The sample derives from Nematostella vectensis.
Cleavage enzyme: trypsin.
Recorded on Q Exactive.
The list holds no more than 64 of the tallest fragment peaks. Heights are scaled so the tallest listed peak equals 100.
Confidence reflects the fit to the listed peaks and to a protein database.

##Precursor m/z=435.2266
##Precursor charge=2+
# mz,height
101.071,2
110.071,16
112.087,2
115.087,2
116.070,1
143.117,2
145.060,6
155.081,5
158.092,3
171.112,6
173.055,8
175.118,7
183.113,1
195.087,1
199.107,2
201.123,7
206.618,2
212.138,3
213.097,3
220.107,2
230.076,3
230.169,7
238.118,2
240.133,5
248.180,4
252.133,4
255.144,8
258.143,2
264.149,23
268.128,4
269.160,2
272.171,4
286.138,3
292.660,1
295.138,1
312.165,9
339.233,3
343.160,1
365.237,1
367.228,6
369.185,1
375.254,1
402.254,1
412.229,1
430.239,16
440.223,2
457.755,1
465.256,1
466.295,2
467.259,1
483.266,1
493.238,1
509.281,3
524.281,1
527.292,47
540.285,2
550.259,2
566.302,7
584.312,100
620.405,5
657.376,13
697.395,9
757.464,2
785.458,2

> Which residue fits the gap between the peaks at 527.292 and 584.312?
Observed 57.020, residue mass 57.021, matched to glycine (G).

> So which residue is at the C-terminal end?
Arginine (R).

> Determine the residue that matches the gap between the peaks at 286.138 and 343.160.
gap=57.022; residue=glycine (G); residue mass=57.021

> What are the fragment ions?
175.118 -> y1 +R, 272.171 -> y2 +P, 430.239 -> y4 +TG, 527.292 -> y5 +P, 264.149 -> y5++, 584.312 -> y6 +G, 292.660 -> y6++, 697.395 -> y7 +I, 173.055 -> b2 +GD, 286.138 -> b3 +I, 343.160 -> b4 +G, 158.092 -> y1-NH3, 255.144 -> y2-NH3, 312.165 -> y3-NH3, 412.229 -> y4-H2O, 206.618 -> y4-H2O++, 509.281 -> y5-H2O, 566.302 -> y6-H2O, 268.128 -> b3-H2O, 145.060 -> a2, 258.143 -> a3, 143.117 -> IG-CO internal, 155.081 -> GP internal, 171.112 -> IG internal, 199.107 -> PT internal, 112.087 -> imm R-NH3

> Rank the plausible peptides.
GDIGPTGPR
Estimated confidence: 99%
Other possibilities: nothing close

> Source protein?
Uncharacterized protein (NEMVEDRAFT_v1g205488, A7S1U6), residues 636 to 644 (not unique: other genes encoding it, 1).

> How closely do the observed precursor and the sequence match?
Theoretical m/z = 435.2274, thus error = -1.9 ppm.

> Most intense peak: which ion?
What appears at m/z 584.312 is y6, namely the last 6 residues (GPTGPR), charge 1+.